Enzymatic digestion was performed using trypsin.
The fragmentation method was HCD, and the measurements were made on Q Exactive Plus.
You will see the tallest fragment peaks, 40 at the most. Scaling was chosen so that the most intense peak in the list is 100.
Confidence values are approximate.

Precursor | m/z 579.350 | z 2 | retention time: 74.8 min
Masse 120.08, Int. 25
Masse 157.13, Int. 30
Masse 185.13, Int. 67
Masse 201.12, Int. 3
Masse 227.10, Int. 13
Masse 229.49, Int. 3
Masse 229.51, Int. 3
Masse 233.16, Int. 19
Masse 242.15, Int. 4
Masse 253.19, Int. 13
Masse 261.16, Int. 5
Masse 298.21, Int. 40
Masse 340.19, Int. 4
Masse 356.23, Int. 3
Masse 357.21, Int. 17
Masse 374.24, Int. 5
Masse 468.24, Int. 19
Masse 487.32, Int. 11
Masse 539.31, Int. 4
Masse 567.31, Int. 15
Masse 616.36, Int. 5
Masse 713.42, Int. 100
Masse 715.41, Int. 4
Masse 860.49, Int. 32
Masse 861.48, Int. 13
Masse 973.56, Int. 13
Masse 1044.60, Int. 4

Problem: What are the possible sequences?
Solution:
- LALFPEIQVK: very high, 99%

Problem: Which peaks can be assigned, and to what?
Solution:
120.08	imm(F)
157.13	a2
185.13	b2
227.10	PE internal
233.16	LF-CO internal
242.15	IQ internal
261.16	LF internal
298.21	b3
340.19	PEI internal
356.23	y3-H2O
357.21	y6++
374.24	y3
468.24	PEIQ internal
487.32	y4
567.31	PEIQV internal
616.36	y5
713.42	y6
860.49	y7
973.56	y8
1044.60	y9

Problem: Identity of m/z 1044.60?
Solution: m/z 1044.60 is labelled y9, which refers to the last 9 residues (ALFPEIQVK), charge 1+.

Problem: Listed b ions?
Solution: b2 and b3.